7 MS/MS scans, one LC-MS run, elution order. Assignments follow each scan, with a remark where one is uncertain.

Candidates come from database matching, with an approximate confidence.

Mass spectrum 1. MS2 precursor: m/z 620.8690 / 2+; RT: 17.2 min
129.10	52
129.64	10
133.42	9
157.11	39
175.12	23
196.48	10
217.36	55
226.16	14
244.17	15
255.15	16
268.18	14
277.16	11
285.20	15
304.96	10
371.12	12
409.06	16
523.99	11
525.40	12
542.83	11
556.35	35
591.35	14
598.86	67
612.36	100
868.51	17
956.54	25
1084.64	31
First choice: RKPMQVKTPR, strong, 90%
Labelled peaks: 157.11 = y1-H2O | 175.12 = y1 | 255.15 = y2-NH3 | 268.18 = b2-NH3 | 285.20 = b2 | 542.83 = y9(2+) | 612.36 = p-NH3(2+) | 868.51 = b7 | 956.54 = y8 | 1084.64 = y9

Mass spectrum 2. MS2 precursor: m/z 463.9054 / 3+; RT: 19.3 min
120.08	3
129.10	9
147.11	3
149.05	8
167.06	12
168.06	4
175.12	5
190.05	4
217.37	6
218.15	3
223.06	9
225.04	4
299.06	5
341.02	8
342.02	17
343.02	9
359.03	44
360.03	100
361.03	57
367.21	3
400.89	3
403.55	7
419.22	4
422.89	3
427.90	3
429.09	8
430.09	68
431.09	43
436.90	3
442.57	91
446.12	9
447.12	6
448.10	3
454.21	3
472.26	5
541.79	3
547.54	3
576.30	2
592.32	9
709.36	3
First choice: (ac)-M(ox)TRGNQRELAR, strong, 90%
Labelled peaks: 175.12 = y1 | 190.05 = b1 | 367.21 = y9(3+) | 400.89 = y10(3+) | 442.57 = p-CH4SO(3+) | 472.26 = y8(2+) | 541.79 = y9-NH3(2+) | 592.32 = y10-NH3(2+)

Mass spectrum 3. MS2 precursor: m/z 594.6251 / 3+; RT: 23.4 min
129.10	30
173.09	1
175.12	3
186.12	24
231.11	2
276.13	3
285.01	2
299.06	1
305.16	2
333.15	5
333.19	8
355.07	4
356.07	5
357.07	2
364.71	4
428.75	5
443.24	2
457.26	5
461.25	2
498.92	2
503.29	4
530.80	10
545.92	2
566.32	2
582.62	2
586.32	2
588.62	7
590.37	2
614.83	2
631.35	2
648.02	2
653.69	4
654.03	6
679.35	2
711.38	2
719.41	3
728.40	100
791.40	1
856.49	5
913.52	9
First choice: EASHELMQHELRSSK, strong, 90%
Labelled peaks: 129.10 = y1-H2O | 173.09 = a2 | 498.92 = y12(3+) | 588.62 = p-H2O(3+) | 590.37 = y5 | 614.83 = y10(2+) | 679.35 = y11(2+) | 719.41 = y6 | 791.40 = y13(2+)
Probable co-eluting peptide: GAFGKPQGTVAR, charge 2, m/z 594.83; its peaks: 175.12 = y1 | 276.13 = b3 | 333.15 = b4 | 461.25 = b5 | 503.29 = y5 | 631.35 = y6 | 728.40 = y7 | 913.52 = y9

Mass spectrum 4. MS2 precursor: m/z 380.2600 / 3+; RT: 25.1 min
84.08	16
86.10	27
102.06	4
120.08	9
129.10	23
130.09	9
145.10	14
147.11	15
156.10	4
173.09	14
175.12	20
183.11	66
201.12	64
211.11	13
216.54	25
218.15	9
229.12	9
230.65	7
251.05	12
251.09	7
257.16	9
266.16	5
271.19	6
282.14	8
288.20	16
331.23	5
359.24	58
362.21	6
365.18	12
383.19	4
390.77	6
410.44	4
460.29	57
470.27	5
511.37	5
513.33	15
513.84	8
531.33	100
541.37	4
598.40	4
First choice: ILRKSPLLAK, very strong, 99%
Labelled peaks: 84.08 = imm. K-NH3 | 86.10 = imm. L/I | 129.10 = y1-H2O | 130.09 = y1-NH3 | 147.11 = y1 | 201.12 = y2-NH3 | 218.15 = y2 | 271.19 = y5(2+) | 331.23 = y3 | 511.37 = b4 | 541.37 = y5 | 598.40 = b5

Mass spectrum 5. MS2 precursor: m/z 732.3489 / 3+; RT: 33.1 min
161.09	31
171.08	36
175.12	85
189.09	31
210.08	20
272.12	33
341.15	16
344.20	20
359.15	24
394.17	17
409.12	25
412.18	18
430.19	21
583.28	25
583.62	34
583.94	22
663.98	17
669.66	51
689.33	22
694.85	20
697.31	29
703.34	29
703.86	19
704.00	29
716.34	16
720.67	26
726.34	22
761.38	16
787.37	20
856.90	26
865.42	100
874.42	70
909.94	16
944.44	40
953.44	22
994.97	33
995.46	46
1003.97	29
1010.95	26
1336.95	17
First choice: STTSAPEDEISNRYPRTDR, strong, 90%
Labelled peaks: 161.09 = a2 | 171.08 = b2-H2O | 175.12 = y1 | 189.09 = b2 | 272.12 = b3-H2O | 359.15 = b4-H2O | 430.19 = b5-H2O | 669.66 = y17(3+) | 694.85 = y11-H2O(2+) | 703.86 = y11(2+) | 726.34 = p-H2O(3+) | 761.38 = y12(2+) | 865.42 = y14-H2O(2+) | 874.42 = y14(2+) | 909.94 = y15(2+) | 944.44 = b17-H2O(2+) | 953.44 = b17(2+) | 994.97 = y17-H2O(2+) | 995.46 = y17-NH3(2+) | 1003.97 = y17(2+) | 1010.95 = b18(2+)

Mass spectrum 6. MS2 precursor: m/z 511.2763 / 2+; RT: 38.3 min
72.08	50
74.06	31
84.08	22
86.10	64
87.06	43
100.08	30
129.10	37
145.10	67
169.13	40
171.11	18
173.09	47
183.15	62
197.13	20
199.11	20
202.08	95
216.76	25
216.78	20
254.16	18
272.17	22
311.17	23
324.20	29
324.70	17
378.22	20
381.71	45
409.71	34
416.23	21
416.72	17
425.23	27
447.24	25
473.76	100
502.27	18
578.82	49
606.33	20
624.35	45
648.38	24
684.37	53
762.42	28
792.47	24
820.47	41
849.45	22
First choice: SPVQPPSGPR, weak, 45% / anything else, weak, 55%
Labelled peaks: 72.08 = imm. V | 254.16 = y2-H2O | 272.17 = y2 | 416.23 = y4 | 502.27 = p-H2O(2+) | 606.33 = b6

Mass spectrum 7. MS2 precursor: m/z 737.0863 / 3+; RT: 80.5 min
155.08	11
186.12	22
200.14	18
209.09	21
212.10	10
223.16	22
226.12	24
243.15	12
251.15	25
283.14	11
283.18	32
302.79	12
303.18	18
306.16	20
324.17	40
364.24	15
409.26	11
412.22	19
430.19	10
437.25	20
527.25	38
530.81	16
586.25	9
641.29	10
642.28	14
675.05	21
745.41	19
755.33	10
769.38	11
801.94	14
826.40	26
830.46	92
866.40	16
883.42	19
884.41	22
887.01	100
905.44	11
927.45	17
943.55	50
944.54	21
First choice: VSHLLGINVTDFTRGILTPR, strong, 90%
Labelled peaks: 223.16 = internal HL-CO | 251.15 = internal HL | 306.16 = b3-H2O | 324.17 = b3 | 364.24 = internal HLL | 409.26 = a4 | 430.19 = internal NVTD | 437.25 = b4 | 530.81 = y9(2+) | 745.41 = y13(2+) | 801.94 = y14(2+) | 830.46 = y15(2+) | 887.01 = y16(2+) | 943.55 = y17(2+)

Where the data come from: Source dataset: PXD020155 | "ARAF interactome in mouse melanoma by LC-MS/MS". Sample from Mus musculus. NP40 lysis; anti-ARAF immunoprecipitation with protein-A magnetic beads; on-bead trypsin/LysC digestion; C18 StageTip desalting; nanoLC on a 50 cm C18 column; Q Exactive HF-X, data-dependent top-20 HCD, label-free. Sample details: strain: NRAS-mutated mouse melanoma cells; material: cultured melanoma cells; medium: HAM F-12 with 10% fetal bovine serum; extract: anti-ARAF immunoprecipitation, on-bead tryptic digest. The digestion used trypsin. Measured on Q Exactive HF-X (HCD).